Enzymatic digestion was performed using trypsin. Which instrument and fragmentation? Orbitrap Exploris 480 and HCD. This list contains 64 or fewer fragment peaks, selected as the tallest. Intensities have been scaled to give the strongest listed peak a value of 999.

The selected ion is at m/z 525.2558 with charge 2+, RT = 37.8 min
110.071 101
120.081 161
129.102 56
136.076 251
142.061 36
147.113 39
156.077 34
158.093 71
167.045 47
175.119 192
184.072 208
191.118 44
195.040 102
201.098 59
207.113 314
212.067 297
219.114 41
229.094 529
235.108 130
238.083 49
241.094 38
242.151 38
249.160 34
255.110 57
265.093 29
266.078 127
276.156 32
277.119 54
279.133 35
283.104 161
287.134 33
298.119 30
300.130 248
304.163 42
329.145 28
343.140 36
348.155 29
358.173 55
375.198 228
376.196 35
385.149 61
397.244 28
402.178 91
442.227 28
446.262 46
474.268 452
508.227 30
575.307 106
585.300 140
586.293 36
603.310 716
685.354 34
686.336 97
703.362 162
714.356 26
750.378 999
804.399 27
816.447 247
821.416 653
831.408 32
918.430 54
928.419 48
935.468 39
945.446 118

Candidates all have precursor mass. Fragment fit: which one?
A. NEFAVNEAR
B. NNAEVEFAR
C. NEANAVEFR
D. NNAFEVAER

NNAFEVAER, choice D.

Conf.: almost certain
Peak identities: 120.081 (imm F) | 158.093 (y1-NH3) | 175.119 (y1) | 191.118 (internal AF-CO) | 201.098 (a2) | 212.067 (b2-NH3) | 219.114 (internal AF) | 229.094 (b2) | 277.119 (internal FE) | 283.104 (b3-NH3) | 287.134 (y2-NH3) | 300.130 (b3) | 304.163 (y2) | 348.155 (internal AFE) | 358.173 (y3-NH3) | 375.198 (y3) | 474.268 (y4) | 585.300 (y5-H2O) | 603.310 (y5) | 750.378 (y6) | 821.416 (y7) | 918.430 (y8-NH3) | 935.468 (y8)